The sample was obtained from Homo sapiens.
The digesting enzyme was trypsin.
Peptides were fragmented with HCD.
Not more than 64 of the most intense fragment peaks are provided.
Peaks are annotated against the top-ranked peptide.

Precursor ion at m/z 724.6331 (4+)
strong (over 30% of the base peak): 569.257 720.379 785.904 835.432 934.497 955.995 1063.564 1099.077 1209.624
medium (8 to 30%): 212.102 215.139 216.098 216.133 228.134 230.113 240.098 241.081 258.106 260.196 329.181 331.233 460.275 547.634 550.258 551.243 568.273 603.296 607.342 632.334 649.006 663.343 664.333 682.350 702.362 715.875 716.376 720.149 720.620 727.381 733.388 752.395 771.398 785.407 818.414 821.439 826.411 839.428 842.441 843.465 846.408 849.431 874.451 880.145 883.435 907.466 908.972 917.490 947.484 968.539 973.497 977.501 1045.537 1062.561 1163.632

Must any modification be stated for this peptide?
No modifications to list.

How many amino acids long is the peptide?
25 residues.

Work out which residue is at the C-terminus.
Lysine, K.

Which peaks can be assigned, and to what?
- y2 +LK, 260.196
- y3 +A, 331.233
- y4 +E, 460.275
- y5 +F, 607.342
- y7 +NN, 835.432
- y8 +V, 934.497
- y9 +Q, 1062.561
- y10 +F, 1209.624
- y15++, 907.466
- y16++ +P, 955.995
- y18++ +SK, 1063.564
- y19++ +A, 1099.077
- y22+++ +NTI, 842.441
- y23+++ +L, 880.145
- b2 +QE, 258.106
- b16++, 917.490
- y7-NH3, 818.414
- y9-NH3, 1045.537
- y16-NH3++, 947.484
- b2-H2O, 240.098
- b2-NH3, 241.081
- b5-H2O, 568.273
- b5-NH3, 569.257
- b6-NH3, 682.350
- b7-H2O, 752.395
- b8-H2O, 839.428
- b14-H2O++, 785.407
- b14-NH3++, 785.904
- b16-NH3++, 908.972
- a2, 230.113
- prec-NH3++++, 720.379
- int(TI), 215.139
- int(NT), 216.098
- int(SK), 216.133
- int(LN), 228.134
- int(LNT), 329.181
- int(PPRDH), 603.296
- int(PPRDHV), 702.362

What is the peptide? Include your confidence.
QELNTIASKPPRDHVFQVNNFEALK (very strong, 99%)

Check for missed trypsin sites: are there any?
Count: 1. Location: after R12.

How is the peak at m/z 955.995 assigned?
It is y16++ at m/z 955.995: the last 16 residues (PPRDHVFQVNNFEALK), charge 2+.

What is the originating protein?
Integrin alpha-M (ITGAM, P11215), residues 298 to 322.

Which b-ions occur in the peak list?
b2 and b16.